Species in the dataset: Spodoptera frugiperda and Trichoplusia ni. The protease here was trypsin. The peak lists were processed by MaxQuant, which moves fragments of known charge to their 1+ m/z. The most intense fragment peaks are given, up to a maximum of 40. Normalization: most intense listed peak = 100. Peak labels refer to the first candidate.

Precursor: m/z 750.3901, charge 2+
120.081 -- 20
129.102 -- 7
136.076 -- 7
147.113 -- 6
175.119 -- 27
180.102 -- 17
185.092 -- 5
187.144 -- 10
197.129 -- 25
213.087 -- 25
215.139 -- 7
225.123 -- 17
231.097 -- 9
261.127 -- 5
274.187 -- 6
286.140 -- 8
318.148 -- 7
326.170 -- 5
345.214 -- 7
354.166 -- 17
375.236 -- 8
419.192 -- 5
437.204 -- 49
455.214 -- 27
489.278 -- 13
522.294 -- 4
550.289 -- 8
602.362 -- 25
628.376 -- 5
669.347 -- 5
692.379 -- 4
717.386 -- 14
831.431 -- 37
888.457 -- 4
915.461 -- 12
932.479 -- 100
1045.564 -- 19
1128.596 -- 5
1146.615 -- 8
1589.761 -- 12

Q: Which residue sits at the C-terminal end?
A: Arginine, symbol R.

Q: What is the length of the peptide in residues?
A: 13 residues in total.

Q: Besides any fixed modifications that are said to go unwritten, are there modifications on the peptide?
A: Yes. Reportable: cyclisation to pyroglutamate on the N-terminus.

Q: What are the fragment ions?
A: {"y1": 175.12, "y2": 274.19, "y3": 375.24, "y4": 489.28, "y5": 602.36, "y6": 717.39, "y7": 831.43, "y8": 932.48, "y9": 1045.56, "y10": 1146.62, "b2": 225.12, "b3": 354.17, "b4": 455.21, "b6": 669.35, "y8-NH3": 915.46, "y10-H2O": 1128.60, "b4-H2O": 437.20, "b5-H2O": 550.29, "a2": 197.13, "a3": 326.17, "int(TL-CO)": 187.14, "int(ET-H2O)": 213.09, "int(TL)": 215.14, "int(ET)": 231.10}

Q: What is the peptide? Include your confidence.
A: [-17.0265]-QIETLTNDLNTVR
Confidence in the match: near certain, 99%
Other contenders: none found

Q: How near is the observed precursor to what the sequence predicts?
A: The computed m/z is 750.3886; the error is therefore +1.9 ppm.

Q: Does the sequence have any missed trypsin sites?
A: Count: 0.

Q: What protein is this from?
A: GrpE protein homolog (LOC118278704, A0A9R0E6S1, Spodoptera frugiperda), residues 62 to 74 (shared; other genes: 1).

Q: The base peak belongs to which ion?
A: The ion y8 accounts for m/z 932.479: the last 8 residues (TNDLNTVR), charge 1+.